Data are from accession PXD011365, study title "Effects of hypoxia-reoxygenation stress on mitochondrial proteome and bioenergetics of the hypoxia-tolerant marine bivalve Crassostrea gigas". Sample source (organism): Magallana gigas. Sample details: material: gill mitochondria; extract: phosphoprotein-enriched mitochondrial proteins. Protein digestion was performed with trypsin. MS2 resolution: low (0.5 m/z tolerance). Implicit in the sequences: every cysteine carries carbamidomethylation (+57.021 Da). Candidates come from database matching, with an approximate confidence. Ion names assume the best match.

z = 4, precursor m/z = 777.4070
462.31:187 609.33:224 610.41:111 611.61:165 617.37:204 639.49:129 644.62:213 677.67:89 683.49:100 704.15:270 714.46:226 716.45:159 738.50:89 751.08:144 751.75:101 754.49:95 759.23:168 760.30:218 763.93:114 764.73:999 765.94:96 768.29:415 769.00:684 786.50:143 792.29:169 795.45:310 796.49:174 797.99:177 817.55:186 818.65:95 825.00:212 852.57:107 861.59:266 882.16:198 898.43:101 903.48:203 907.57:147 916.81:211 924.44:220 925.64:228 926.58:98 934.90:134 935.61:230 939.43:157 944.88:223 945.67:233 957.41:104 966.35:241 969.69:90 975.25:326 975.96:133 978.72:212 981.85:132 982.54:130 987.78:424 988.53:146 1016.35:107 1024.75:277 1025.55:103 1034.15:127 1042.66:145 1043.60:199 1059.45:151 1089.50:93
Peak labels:
y5: 617.37
y6: 716.45
b14²⁺: 768.29
y7: 817.55
y7 iso1: 818.65
b16²⁺: 882.16
b17²⁺: 925.64
y8: 945.67
b18²⁺: 975.25
b27³⁺: 987.78
b19²⁺: 1024.75
y9: 1059.45
Hits: {"QGTLHVGDEIKEINEVSVVNQTVDNLQK": "fairly confident"}
Monoisotopic mass: 3105.5942 Da
Precursor error: +1.5 ppm
Intensity explained: 23%
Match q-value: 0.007